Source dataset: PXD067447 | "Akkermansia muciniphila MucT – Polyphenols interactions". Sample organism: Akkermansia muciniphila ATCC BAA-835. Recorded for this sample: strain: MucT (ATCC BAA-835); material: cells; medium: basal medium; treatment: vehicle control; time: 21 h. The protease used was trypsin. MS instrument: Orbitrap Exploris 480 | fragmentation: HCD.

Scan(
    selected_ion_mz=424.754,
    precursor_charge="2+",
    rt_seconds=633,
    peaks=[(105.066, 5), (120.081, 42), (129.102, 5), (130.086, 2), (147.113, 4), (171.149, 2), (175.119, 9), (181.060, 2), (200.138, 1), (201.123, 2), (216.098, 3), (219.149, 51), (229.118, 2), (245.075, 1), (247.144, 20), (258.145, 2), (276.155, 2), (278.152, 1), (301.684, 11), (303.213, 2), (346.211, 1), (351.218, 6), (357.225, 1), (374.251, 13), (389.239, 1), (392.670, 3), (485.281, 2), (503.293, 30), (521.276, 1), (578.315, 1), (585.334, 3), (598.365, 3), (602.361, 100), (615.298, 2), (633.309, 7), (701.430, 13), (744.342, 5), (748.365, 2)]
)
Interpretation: FVVEAKR (very high, 99%)
Modifications: none; Calculated mass: 847.4916 Da; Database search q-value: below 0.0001; Source protein: Histidinol dehydrogenase (Amuc_1714, B2UMH6); Location: 215-221; Organism: Akkermansia muciniphila; Residues the ladder does not order: none
Fragment matches: 120.081 (imm. F), 175.119 (y1), 200.138 (int AK), 201.123 (int VE-CO), 219.149 (a2), 229.118 (int VE), 247.144 (b2), 301.684 (y5²⁺), 303.213 (y2), 346.211 (b3), 351.218 (y6²⁺), 357.225 (y3-NH3), 374.251 (y3), 485.281 (y4-H2O), 503.293 (y4), 585.334 (y5-NH3), 602.361 (y5), 701.430 (y6)